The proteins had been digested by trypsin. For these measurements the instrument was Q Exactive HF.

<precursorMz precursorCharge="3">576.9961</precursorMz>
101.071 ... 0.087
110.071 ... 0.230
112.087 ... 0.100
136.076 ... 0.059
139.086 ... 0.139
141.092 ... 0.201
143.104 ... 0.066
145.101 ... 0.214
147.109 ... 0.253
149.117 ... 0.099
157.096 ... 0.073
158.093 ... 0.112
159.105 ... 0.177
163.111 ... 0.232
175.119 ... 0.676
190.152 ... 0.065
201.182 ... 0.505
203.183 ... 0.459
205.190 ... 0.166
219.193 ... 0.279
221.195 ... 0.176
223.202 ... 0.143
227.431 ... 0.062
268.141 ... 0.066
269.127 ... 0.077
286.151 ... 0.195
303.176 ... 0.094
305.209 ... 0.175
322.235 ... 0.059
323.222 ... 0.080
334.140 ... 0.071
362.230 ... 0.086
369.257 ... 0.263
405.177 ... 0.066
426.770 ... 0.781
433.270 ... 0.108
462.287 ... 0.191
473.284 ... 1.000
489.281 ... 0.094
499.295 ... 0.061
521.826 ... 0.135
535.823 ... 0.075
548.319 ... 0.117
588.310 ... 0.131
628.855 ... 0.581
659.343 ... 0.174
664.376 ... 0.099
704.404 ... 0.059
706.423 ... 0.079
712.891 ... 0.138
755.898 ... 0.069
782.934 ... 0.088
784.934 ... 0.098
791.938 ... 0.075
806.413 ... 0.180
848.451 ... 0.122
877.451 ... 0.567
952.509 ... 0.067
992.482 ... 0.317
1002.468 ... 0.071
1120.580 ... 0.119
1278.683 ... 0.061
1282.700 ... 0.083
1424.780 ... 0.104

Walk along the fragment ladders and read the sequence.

The precursor is at m/z 576.9961, its charge is 3+, and its neutral mass is 1727.966 Da.

The y ladder begins at 19.018 (water plus a proton) and is read from the C-terminus:
y1 175.119: +156.101 = R
y2 303.176: +128.057 = Q
y4 473.284: +170.108 = maybe A + V, or G + L/I; order not shown
y5 588.310: +115.026 = D
y6 659.343: +71.033 = A
y7 806.413: +147.070 = F
y8 877.451: +71.038 = A
y9 992.482: +115.031 = D
Gap from the last y ion to MH+: 736.49 = K(+304.21) with the terminal +304.21

Putting the steps together: [iTRAQ8plex]-K[iTRAQ8plex]DAFAD[170.108 Da]QR. This is not a full sequence.

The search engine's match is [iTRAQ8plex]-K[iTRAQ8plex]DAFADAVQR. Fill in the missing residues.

AV weighs 170.106, for the gap of 170.108.
Its calculated mass is 1727.978 Da, and the precursor gives 1727.966.

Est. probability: 99%
Peak labels: y1 at 175.119; y2 at 303.176; y4 at 473.284; y5 at 588.310; y6 at 659.343; y7 at 806.413; y8 at 877.451; y9 at 992.482; b1^2 at 369.257; b2^2 at 426.770; b3^2 at 462.287; b4^2 at 535.823; b6^2 at 628.855; b7^2 at 664.376; y1-NH3 at 158.093; y2-NH3 at 286.151; internal-DAF at 334.140; internal-DAFA at 405.177; Imm-Q at 101.071; Imm-R-NH3 at 112.087; whole tag at 305.209